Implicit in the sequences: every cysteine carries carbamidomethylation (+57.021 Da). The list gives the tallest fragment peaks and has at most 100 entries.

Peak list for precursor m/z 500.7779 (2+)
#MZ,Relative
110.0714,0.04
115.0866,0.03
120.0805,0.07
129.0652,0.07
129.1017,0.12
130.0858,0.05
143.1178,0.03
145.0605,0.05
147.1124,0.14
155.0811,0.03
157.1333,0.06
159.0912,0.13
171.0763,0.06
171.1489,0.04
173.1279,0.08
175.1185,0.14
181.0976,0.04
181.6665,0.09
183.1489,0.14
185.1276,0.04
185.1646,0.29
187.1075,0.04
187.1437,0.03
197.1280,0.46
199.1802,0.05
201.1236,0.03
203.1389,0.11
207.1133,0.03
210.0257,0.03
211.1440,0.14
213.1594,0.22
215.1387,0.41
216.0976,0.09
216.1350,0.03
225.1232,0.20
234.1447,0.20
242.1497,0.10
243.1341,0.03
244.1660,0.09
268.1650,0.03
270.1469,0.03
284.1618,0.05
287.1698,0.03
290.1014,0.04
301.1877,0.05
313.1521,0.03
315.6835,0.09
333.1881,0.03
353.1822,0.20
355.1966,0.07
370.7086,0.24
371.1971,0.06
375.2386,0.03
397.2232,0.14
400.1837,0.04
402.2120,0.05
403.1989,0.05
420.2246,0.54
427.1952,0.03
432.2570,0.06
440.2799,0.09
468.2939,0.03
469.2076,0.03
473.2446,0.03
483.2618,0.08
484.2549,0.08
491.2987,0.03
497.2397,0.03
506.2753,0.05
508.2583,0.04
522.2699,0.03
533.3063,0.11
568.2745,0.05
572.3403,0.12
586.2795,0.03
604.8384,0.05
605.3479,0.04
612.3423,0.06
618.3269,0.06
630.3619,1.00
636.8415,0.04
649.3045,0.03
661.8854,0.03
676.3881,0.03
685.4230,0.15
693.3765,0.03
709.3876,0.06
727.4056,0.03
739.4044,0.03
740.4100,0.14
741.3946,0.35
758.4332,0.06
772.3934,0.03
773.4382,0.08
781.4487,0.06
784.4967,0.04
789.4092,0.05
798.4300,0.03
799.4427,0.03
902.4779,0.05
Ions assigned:
y1	147.1124
y2	234.1447
y3	420.2246
y4	533.3063
y5	630.3619
y5++	315.6835
y6	758.4332
b2	243.1341
b3	371.1971
y1-H2O	129.1017
y1-NH3	130.0858
y2-H2O	216.1350
y3-H2O	402.2120
y3-NH3	403.1989
y5-H2O	612.3423
y6-H2O	740.4100
y6-NH3	741.3946
y6-H2O++	370.7086
b2-H2O	225.1232
b3-H2O	353.1822
a2	215.1387
internal PI-CO	183.1489
internal PI	211.1440
internal LQ	242.1497
internal PIW	397.2232
internal PIWS	484.2549
imm(W)	159.0912
Hits:
- ELQPIWSK | 0.99
Modifications: none
Formula: C47H73N11O13
Calculated monoisotopic mass: 999.5389 Da
Precursor mass error: +2.3 ppm
Explained intensity: 52%
Source protein: CinA-like protein (cinA, P9WPE3)
Protein's organism: Mycobacterium tuberculosis
Neutral mass: 999.541 Da
Residues whose order the peaks leave open: E1-L2

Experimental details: The sample was prepared from Mycobacterium tuberculosis H37Rv. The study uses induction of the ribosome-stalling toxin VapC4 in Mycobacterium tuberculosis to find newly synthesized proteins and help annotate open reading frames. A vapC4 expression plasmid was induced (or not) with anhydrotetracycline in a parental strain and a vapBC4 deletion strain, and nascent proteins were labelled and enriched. The protease used was trypsin. Tandem mass spectra were obtained on Orbitrap Eclipse.